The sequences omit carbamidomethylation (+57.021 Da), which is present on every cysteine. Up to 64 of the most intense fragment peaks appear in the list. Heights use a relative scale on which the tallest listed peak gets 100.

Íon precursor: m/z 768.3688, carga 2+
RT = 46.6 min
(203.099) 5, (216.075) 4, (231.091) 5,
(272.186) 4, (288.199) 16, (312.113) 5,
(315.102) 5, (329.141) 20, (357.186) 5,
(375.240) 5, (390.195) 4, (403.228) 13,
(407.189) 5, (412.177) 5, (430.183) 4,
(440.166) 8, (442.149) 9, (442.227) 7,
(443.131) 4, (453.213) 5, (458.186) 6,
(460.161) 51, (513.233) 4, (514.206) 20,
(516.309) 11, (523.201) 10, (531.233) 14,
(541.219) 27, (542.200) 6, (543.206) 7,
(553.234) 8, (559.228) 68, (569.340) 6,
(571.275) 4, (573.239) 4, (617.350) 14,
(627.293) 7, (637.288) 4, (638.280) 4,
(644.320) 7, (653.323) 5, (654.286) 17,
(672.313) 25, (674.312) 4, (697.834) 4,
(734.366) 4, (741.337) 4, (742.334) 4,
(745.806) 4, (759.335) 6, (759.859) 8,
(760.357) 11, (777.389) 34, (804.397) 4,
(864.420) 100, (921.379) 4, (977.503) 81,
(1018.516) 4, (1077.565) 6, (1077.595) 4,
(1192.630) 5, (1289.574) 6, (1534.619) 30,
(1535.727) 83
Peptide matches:
- TENDVISCTIDIR (almost certain, 99%)
Modified residues: only the fixed ones
Calculated monoisotopic mass: 1534.7297 Da
Precursor mass error: -4.3 ppm
Intensity explained: 74%
Bonds covered: 9 of 12
Measured neutral mass: 1534.723 Da
Assignments: a2+ (203.099) | b2+ (231.091) | y2+ (288.199) | internal-NDV (329.141) | y3+ (403.228) | b4-H2O+ (442.149) | internal-NDVI (442.227) | b4-NH3+ (443.131) | internal-ENDV (458.186) | b4+ (460.161) | y4+ (516.309) | a5+ (531.233) | b5-H2O+ (541.219) | b5-NH3+ (542.200) | b5+ (559.228) | y5+ (617.350) | y11-H2O++ (644.320) | y11++ (653.323) | b6+ (672.313) | b7-H2O+ (741.337) | b7-NH3+ (742.334) | b7+ (759.335) | precursor-NH3++ (759.859) | y6-NH3+ (760.357) | y6+ (777.389) | y7+ (864.420) | y8+ (977.503) | precursor+ (1535.727)

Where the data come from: Peptides were produced with trypsin as the protease.